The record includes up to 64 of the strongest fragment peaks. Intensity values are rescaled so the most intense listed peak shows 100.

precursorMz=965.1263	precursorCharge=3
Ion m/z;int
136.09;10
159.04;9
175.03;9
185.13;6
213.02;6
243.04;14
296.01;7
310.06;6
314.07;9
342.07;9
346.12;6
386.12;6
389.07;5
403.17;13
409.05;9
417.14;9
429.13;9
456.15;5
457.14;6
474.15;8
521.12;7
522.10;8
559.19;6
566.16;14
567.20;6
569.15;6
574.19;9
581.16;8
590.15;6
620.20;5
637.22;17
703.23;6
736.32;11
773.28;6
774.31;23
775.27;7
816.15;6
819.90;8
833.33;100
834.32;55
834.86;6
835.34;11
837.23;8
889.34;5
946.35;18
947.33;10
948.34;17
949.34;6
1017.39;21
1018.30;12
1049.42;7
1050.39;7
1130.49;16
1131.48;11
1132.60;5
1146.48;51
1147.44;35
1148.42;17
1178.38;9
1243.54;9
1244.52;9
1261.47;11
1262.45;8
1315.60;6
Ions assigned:
136.09 immonium Y
159.04 immonium W
175.03 y1+
386.12 y3-NH3+
403.17 y3+
417.14 y7++
456.15 b4-H2O+
474.15 b4+
559.19 a5+
566.16 y4+
567.20 y4+ isotope
569.15 b5-H2O+
574.19 y10++
620.20 y5-NH3+
637.22 y5+
736.32 y6+
773.28 b7+
833.33 y7+
834.32 y7+ isotope
948.34 y8+
949.34 y8+ isotope
1049.42 y9+
1050.39 b9+
1146.48 y10+
1147.44 y10+ isotope
1178.38 b10+
1243.54 y11-H2O+
1244.52 y11-NH3+
1261.47 y11+
1262.45 y11+ isotope
Peptide matches: {"WSEAIADYNQVIELDPTDPVAYNNR": 0.99}
Modified residues: none
Explained intensity: 60%
From protein: TPR repeat (Tery_1009, Q117D8)
Position in protein: 127-151
Species: Trichodesmium erythraeum

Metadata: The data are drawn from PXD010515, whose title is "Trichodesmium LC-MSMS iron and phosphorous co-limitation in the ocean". The origin of the sample is Trichodesmium erythraeum IMS101. Sample details: strain: IMS101. The protease here was trypsin. Instrument for these spectra: Orbitrap Fusion. The fragment scans are low resolution (about ±0.5 m/z).